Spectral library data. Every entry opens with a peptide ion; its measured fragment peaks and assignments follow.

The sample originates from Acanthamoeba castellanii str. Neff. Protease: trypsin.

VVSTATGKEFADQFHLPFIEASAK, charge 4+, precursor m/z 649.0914
<pre>
    101.071   37 imm(Q)
    102.056   59 imm(E)
    110.072   298 imm(H)
    120.081   185 imm(F)
    129.103   160 y1-H2O+
    130.087   50 y1-NH3+
    136.076   159
    147.113   112 y1+
    161.092   40 ST-CO internal
    171.077   55 ST-H2O internal
    171.113   40
    171.149   826 a2+
    173.129   45
    175.119   44
    178.054   50
    189.087   110 ST internal
    199.145   243 b2+
    201.124   42 y2-NH3+
    210.025   275
    218.151   26 y2+
    235.145   55
    240.135   53 KE-H2O internal
    241.997   69
    242.113   52
    244.166   26
    258.145   44 KE internal
    263.140   42
    305.182   51 y3+
    371.240   51
    376.220   83 y4+
    602.815   48
    618.349   25 y6+
    639.831   70
    659.349   28
    688.851   27
    697.328   32
    736.391   28
    770.391   75
    825.458   72
    862.468   930 y8+
    926.473   57
    975.557   105 y9+
    976.541   76
    1015.581   49
    1018.520   110
    1080.540   61
    1104.059   30 y20++
    1112.597   106 y10+
    1113.615   53
    1136.504   30
    1283.577   116
    1297.685   271
    1392.646   62
    1420.648   240
    1533.729   202
    1572.810   170
    1720.867   123 y15+
    1849.903   167 y16+
    1918.951   92
    2136.059   287 y19+
    2207.094   57 y20+
    2378.182   171 y22-NH3+
    2395.194   1000 y22+
    2494.247   270 y23+
</pre>
Estimated probability: 90%

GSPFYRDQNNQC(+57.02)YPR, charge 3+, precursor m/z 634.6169
<pre>
    101.071   18 imm(Q)
    109.077   17
    117.066   54 a2+
    120.081   21 imm(F)
    123.092   22
    129.102   61
    134.994   17
    136.076   40 imm(Y)
    145.061   44 b2+
    147.113   12
    175.119   31 y1+
    178.053   48
    210.025   200
    212.021   24
    217.134   86 PF-CO internal
    219.136   28
    223.987   25
    224.103   15 b3-H2O+
    241.997   143
    243.993   23
    245.129   39 PF internal
    252.036   13
    255.145   25 y2-NH3+
    272.172   70 y2+
    340.164   19
    353.160   14
    435.240   38 y3+
    453.031   16
    518.737   14
    526.749   16
    575.248   23
    595.265   148 y4+
    623.275   16
    679.322   37 PFYRD internal
    706.295   16 y5-NH3+
    723.327   72 y5+
    807.372   31
    813.367   26
    813.837   22
    814.352   25
    815.433   23
    815.456   20
    816.487   41
    817.477   16
    837.366   39 y6+
    913.428   47
    921.418   59
    997.593   105
    1018.446   12
    1035.462   49
    1079.452   21
    1163.526   39
    1333.578   12 y10-NH3+
    1350.596   78 y10+
    1479.604   35
    1496.636   147 y11-NH3+
    1513.659   510 y11+
    1619.866   72
    1643.701   268 y12-NH3+
    1660.729   789 y12+
    1722.726   24
    1724.727   15
    1740.755   239 y13-NH3+
    1757.783   1000 y13+
</pre>
Estimated probability: 99%

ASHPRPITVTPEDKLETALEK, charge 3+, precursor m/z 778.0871
<pre>
    110.072   33 imm(H)
    129.103   45 y1-H2O+
    130.086   16 y1-NH3+
    147.113   37 y1+
    178.053   23
    201.123   15 TV internal
    210.025   149
    223.108   10
    241.997   49
    258.145   19 y2-H2O+
    260.114   10
    276.155   19 y2+
    278.125   20 b3-H2O+
    296.135   32 b3+
    470.227   12 PEDK internal
    561.324   19 y5+
    690.366   23 y6+
    765.469   12
    803.452   40 y7+
    804.446   12
    860.474   56 b8+
    884.439   11
    902.526   11
    905.477   10
    931.552   67 y8+
    933.469   11
    941.537   23 b9-H2O+
    950.527   67
    959.542   106 b9+
    997.530   14
    1016.576   35
    1032.599   12 a10+
    1042.580   69 b10-H2O+
    1046.572   59 y9+
    1060.591   200 b10+
    1093.580   14 b20++
    1126.570   15
    1175.614   24 y10+
    1272.670   350 y11+
    1286.678   15 b12+
    1373.704   64
    1401.717   14 b13+
    1642.903   17 b15+
    1673.820   20
    1771.935   24 b16+
    1774.853   20
    1944.025   26 b18+
    2037.125   135 y18+
    2057.104   31 b19+
    2173.158   33
    2288.225   39
    2314.242   126
    2332.256   1000 precursor+
</pre>
Estimated probability: 99%

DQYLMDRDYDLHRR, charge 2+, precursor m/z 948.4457
<pre>
    175.119   177 y1+
    210.025   39
    425.261   10
    581.364   69 y4+
    859.456   36 y6+
    921.428   12
    931.431   19
    940.437   45
    974.479   14 y7+
    1037.435   56 b8+
    1112.562   48 y8-H2O+
    1130.582   110 y8+
    1132.528   33
    1200.497   11 b9+
    1297.525   14 b10-H2O+
    1315.526   116 b10+
    1444.723   11
    1565.664   12 b12+
    1606.751   13
    1624.749   22
    1679.751   44
    1703.754   40 b13-H2O+
    1705.742   11
    1721.773   207 b13+
    1728.816   11
    1739.785   238
    1744.830   29
    1746.818   35
    1762.840   99 y13-H2O+
    1780.857   128 y13+
    1817.834   60
    1835.848   189
    1842.823   73
    1853.858   79
    1859.856   340
    1877.867   1000
    1895.881   959 precursor+
</pre>
Estimated probability: 99%

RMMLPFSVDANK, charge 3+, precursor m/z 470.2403
<pre>
    101.072   14
    104.053   38 imm(M)
    126.037   32
    129.102   116 y1-H2O+
    136.077   15
    147.113   53 y1+
    159.113   67 SV-CO internal
    175.119   32
    187.072   16 DA internal
    187.108   39 SV internal
    201.124   16
    209.093   14
    210.025   54
    215.104   16 VD internal
    217.134   68 PF-CO internal
    221.128   90
    226.119   46
    239.154   52
    245.128   22 PF internal
    249.123   27
    257.041   21
    259.038   16
    259.059   14
    259.165   24
    261.156   101 y2+
    266.642   14 b4++
    285.073   16
    288.148   61 b2+
    302.135   39 SVD internal
    314.150   19
    315.166   51 b5++
    332.193   83 y3+
    345.225   14
    373.173   17 SVDA internal
    391.194   59 a3+
    401.288   16
    419.189   303 b3+
    435.293   17
    444.294   31
    446.260   15
    447.220   185 y4+
    487.258   43 y9-NH3++
    504.278   327 a4+
    532.273   1000 b4+
    534.270   51
    546.289   80 y5+
    557.376   71
    575.332   27
    593.329   27
    615.309   13 y6-H2O+
    633.320   326 y6+
    670.457   14
    692.400   59
    740.379   32
    748.399   84 a6+
    762.379   25 y7-H2O+
    763.369   16 y7-NH3+
    776.394   93 b6+
    780.388   128 y7+
    835.428   19 a7+
    845.413   64 b7-H2O+
    859.427   21 y8-H2O+
    863.431   24 b7+
    877.439   123 y8+
</pre>
Estimated probability: 99%

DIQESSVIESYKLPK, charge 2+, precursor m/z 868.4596
<pre>
    101.071   372 imm(Q)
    129.102   226 y1-H2O+
    147.113   93 y1+
    148.060   112
    171.113   75
    175.119   90
    178.053   114
    201.123   864 a2+
    210.025   477
    219.097   165
    226.155   125 y2-H2O+
    229.118   409 b2+
    241.081   74
    244.165   839 y2+
    246.144   110
    258.108   398 QE internal
    345.140   126 QES internal
    357.177   479 b3+
    357.247   218 y3+
    360.122   74
    389.148   123
    399.187   92
    485.344   126 y4+
    486.219   388 b4+
    492.280   85 SYKL internal
    496.202   82
    516.256   75
    544.243   78
    555.240   91 b5-H2O+
    573.249   101 b5+
    621.324   201
    624.257   153
    642.268   99 b6-H2O+
    643.315   98
    648.408   115 y5+
    734.408   204
    735.436   337 y6+
    741.339   219 b7-H2O+
    745.893   196 y13-NH3++
    759.354   74 b7+
    775.271   208
    833.482   102
    864.481   535 y7+
    872.435   78 b8+
    920.513   198
    977.565   884 y8+
    1007.542   291
    1076.634   329 y9+
    1118.566   88
    1134.385   216
    1136.582   251
    1163.666   569 y10+
    1179.576   75
    1196.658   78
    1205.425   388
    1247.621   83
    1250.697   1000 y11+
    1361.731   94 y12-H2O+
    1379.739   833 y12+
    1472.767   115
    1489.774   592 y13-H2O+
    1492.754   329 b13+
    1507.798   570 y13+
    1836.821   127
</pre>
Estimated probability: 99%